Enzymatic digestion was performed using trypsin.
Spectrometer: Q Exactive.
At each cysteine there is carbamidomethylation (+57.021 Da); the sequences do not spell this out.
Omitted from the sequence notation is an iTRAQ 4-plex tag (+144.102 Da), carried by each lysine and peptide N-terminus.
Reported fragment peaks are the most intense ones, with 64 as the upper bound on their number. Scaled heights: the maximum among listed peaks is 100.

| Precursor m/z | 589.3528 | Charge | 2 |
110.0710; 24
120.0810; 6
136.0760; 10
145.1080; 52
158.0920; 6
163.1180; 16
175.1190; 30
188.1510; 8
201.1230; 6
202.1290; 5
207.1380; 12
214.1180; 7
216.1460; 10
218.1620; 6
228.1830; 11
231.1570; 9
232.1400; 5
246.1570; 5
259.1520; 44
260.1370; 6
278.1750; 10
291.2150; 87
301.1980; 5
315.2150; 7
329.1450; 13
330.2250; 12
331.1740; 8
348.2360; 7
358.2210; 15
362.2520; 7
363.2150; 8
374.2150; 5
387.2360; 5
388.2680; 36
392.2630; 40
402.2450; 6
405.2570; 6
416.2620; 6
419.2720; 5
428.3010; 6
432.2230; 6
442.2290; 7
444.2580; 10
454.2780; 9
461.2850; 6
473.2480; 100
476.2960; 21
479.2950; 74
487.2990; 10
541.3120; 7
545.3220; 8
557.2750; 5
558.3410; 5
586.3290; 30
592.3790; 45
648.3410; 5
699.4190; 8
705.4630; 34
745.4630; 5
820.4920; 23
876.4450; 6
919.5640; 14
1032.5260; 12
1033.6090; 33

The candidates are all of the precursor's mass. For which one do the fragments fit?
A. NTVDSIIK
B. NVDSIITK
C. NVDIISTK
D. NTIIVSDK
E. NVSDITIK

The peptide is NVDIISTK (C). The counts of b and y ions that match are 3 for A, 8 for B, 12 for C, 3 for D and 5 for E.

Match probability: 99%
Fragment assignments: tag ion at 145.1080, IS internal at 201.1230, a1 at 231.1570, b1 at 259.1520, y1 at 291.2150, a2 at 330.2250, b2 at 358.2210, y2 at 392.2630, y3-H2O at 461.2850, b3 at 473.2480, y3 at 479.2950, a4 at 558.3410, b4 at 586.3290, y4 at 592.3790, b5 at 699.4190, y5 at 705.4630, y6 at 820.4920, y7 at 919.5640